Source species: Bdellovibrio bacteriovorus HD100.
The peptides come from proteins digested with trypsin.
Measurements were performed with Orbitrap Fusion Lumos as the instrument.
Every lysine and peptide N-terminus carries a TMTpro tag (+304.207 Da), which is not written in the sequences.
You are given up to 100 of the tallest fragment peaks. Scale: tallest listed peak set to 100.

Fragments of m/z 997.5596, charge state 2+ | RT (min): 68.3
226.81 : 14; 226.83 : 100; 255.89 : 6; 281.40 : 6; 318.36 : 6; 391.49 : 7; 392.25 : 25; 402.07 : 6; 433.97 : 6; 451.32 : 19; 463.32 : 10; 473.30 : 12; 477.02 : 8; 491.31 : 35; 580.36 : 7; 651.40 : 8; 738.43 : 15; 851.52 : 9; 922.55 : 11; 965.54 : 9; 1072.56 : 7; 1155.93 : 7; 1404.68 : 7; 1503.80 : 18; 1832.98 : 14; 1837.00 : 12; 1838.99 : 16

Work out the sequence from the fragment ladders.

The precursor at m/z 997.5596, charge 2+, has a neutral mass of 1993.105 Da.

Starting from water plus a proton (19.018), the y series reads from the C-terminus:
y1 451.32: +432.30 = K(+304.21)
y2 580.36: +129.04 = E
y3 651.40: +71.04 = A
y4 738.43: +87.03 = S
y5 851.52: +113.09 = L/I
y6 922.55: +71.03 = A
y(n) 1503.80: +581.25 = a gap, left open
Last y ion to MH+: 490.31 = a gap that fits S + V, after taking off the terminal +304.21 (order open)

b ladder, starting at 1.007 for a proton, read from the N-terminus:
b1 392.25: +391.24 = S with the terminal +304.21
b2 491.31: +99.06 = V
b(n) 1072.56: +581.25 = a gap, left open

Putting the steps together: SV<gap 581.25>ALSAEK. This is not a full sequence. L is written for L/I.

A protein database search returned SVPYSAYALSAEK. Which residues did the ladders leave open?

Gap 581.25 -> PYSAY (581.249)
The peptide's calculated mass is 1993.102 Da.

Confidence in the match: firm
Peak labels:
451.32	y1
580.36	y2
651.40	y3
738.43	y4
851.52	y5
922.55	y6
1503.80	y11
392.25	b1
491.31	b2
1072.56	b7
473.30	b2-H2O
463.32	a2